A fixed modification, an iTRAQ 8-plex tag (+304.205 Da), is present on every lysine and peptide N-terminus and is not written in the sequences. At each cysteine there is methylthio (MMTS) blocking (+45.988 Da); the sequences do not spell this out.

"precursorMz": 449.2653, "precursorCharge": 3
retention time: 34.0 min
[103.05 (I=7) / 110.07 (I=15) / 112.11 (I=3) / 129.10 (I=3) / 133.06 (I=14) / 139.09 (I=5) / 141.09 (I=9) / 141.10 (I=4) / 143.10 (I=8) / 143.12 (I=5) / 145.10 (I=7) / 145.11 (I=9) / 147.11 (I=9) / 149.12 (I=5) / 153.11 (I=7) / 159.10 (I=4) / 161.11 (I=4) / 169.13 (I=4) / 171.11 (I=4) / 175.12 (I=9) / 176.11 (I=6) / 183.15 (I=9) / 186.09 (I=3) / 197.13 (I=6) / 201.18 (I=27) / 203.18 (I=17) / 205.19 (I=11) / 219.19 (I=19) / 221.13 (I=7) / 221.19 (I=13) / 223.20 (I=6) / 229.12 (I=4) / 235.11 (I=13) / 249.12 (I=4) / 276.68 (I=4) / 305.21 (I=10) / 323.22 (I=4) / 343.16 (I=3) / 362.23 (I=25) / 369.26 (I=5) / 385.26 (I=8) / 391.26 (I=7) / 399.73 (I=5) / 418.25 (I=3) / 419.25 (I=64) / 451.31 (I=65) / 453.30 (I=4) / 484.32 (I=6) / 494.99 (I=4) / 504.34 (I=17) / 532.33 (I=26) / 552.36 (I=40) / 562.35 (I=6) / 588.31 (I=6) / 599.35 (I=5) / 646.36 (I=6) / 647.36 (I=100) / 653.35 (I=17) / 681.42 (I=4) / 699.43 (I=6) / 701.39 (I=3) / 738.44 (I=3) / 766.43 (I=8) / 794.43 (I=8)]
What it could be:
* GGLDFTK | 90%
Molecular formula: C47[13C]14H100N14[15N]2O17; Mass error: -9.1 ppm; Share of listed intensity explained: 54%; Backbone bonds with an ion: 6 of 6; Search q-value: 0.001; Neutral mass: 1344.774 Da; Residues whose order the peaks leave open: none
Explained peaks:
[103.05 (I=7) ? / 110.07 (I=15) ? / 112.11 (I=3) ? / 129.10 (I=3) ? / 133.06 (I=14) ? / 139.09 (I=5) ? / 141.09 (I=9) ? / 141.10 (I=4) ? / 143.10 (I=8) ? / 143.12 (I=5) int GL-28 / 145.10 (I=7) ? / 145.11 (I=9) ? / 147.11 (I=9) ? / 149.12 (I=5) ? / 153.11 (I=7) ? / 159.10 (I=4) ? / 161.11 (I=4) ? / 169.13 (I=4) ? / 171.11 (I=4) int GL / 175.12 (I=9) ? / 176.11 (I=6) ? / 183.15 (I=9) ? / 186.09 (I=3) ? / 197.13 (I=6) ? / 201.18 (I=27) ? / 203.18 (I=17) ? / 205.19 (I=11) ? / 219.19 (I=19) ? / 221.13 (I=7) int FT-28 / 221.19 (I=13) ? / 223.20 (I=6) ? / 229.12 (I=4) int LD / 235.11 (I=13) ? / 249.12 (I=4) int FT / 276.68 (I=4) y2^2 / 305.21 (I=10) tag ion / 323.22 (I=4) ? / 343.16 (I=3) ? / 362.23 (I=25) b1 / 369.26 (I=5) ? / 385.26 (I=8) ? / 391.26 (I=7) a2 / 399.73 (I=5) ? / 418.25 (I=3) ? / 419.25 (I=64) b2 / 451.31 (I=65) y1 / 453.30 (I=4) ? / 484.32 (I=6) ? / 494.99 (I=4) ? / 504.34 (I=17) a3 / 532.33 (I=26) b3 / 552.36 (I=40) y2 / 562.35 (I=6) ? / 588.31 (I=6) ? / 599.35 (I=5) ? / 646.36 (I=6) ? / 647.36 (I=100) b4 / 653.35 (I=17) ? / 681.42 (I=4) y3-18 / 699.43 (I=6) y3 / 701.39 (I=3) ? / 738.44 (I=3) ? / 766.43 (I=8) a5 / 794.43 (I=8) b5]

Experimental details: The sample was taken from Triticum aestivum. Near-isogenic wheat lines differing at the drought tolerance QTL qDSI.4B.1 on chromosome 4BS (tolerant versus susceptible isolines) were grown under well-watered or drought stress conditions, and flag leaves were sampled 7 days after anthesis. Leaf proteomes were compared by iTRAQ 8-plex labelling to find proteins behind the tolerance, with three biological replicates. Conditions of this sample: strain: near-isogenic line pair qDSI.4B.1-8; material: flag leaf; time: 7 days after anthesis; fraction: 8. Enzymatic digestion was performed using trypsin. These spectra were measured on Q Exactive HF.